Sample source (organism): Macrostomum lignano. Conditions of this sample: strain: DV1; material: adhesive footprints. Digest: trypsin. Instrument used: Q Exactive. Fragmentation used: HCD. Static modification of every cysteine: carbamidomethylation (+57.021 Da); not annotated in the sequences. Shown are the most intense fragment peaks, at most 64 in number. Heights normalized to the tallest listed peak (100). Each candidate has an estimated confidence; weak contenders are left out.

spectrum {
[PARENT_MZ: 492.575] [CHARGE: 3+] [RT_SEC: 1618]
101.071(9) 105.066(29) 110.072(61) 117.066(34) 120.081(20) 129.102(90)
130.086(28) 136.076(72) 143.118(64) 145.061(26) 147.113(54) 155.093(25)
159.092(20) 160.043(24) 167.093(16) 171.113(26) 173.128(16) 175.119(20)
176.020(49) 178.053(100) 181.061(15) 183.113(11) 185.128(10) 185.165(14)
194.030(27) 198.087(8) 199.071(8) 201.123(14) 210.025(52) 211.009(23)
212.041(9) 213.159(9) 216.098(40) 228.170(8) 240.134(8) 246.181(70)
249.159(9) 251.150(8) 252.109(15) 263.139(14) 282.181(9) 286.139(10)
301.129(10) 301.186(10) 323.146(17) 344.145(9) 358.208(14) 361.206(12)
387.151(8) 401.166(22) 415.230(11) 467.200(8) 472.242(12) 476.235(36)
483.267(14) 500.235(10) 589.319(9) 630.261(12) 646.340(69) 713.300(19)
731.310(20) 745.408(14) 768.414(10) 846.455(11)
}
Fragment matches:
mz,ion
110.072,imm H
117.066,a2
129.102,y1-H2O
130.086,y1-NH3
136.076,imm Y
145.061,b2
147.113,y1
198.087,b3-H2O
216.098,b3
228.170,y2-H2O
246.181,y2
286.139,int(GID)
323.146,int(ANH)
344.145,int(IDD)
361.206,y3
401.166,int(GIDD)
467.200,b5
476.235,y4
589.319,y5
630.261,b6
646.340,y6
713.300,b7-H2O
731.310,b7
745.408,y7
846.455,y8
Hits: {"GSANHYTVGIDDVK": "secure, 99%"}
Chemical formula: C63H98N18O23
Theoretical neutral mass: 1474.7052 Da
Matched intensity: 50%
Backbone bonds with an ion: 11 of 13
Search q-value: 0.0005
Order not shown by the fragments: G1-S2, N4-H5